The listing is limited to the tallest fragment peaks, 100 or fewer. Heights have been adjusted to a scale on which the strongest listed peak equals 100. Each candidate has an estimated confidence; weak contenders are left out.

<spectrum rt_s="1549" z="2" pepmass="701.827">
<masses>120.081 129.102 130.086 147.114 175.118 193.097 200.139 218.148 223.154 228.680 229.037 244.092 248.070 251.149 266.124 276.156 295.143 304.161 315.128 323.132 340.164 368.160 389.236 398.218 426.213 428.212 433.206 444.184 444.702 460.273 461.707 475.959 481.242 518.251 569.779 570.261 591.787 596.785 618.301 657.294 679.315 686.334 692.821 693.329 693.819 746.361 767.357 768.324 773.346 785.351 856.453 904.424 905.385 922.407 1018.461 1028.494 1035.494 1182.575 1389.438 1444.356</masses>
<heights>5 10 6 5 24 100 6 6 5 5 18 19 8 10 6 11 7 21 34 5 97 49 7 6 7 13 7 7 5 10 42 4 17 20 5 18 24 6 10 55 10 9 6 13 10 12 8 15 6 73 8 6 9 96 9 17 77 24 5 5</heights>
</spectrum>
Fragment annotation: 175.118 (y1 +R) | 304.161 (y2 +E) | 433.206 (y3 +E) | 570.261 (y4 +H) | 657.294 (y5 +S) | 785.351 (y6 +Q) | 922.407 (y7 +H) | 461.707 (y7²⁺) | 1035.494 (y8 +L) | 518.251 (y8²⁺) | 591.787 (y9²⁺ +F) | 368.160 (b2 +[+57.0215]-YF) | 481.242 (b3 +L) | 618.301 (b4 +H) | 746.361 (b5 +Q) | 768.324 (y6-NH3) | 905.385 (y7-NH3) | 1018.461 (y8-NH3) | 193.097 (a1) | 340.164 (a2) | 692.821 (precursor-H2O²⁺) | 223.154 (int(LH-CO)) | 251.149 (int(LH)) | 266.124 (int(HQ)) | 398.218 (int(FLH)) | 120.081 (imm(F))
Likeliest peptide: [+57.0215]-YFLHQSHEER
Confidence: 90%
Modifications: carbamidomethylation on the N-terminus
Bonds covered: 9 of 9
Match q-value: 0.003
Neutral mass: 1401.639 Da

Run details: The sample is from Homo sapiens. Conditions of this sample: material: frontal cortex; clinical group: Alzheimer's disease. The protease used was trypsin. These are HCD spectra acquired on Orbitrap Eclipse.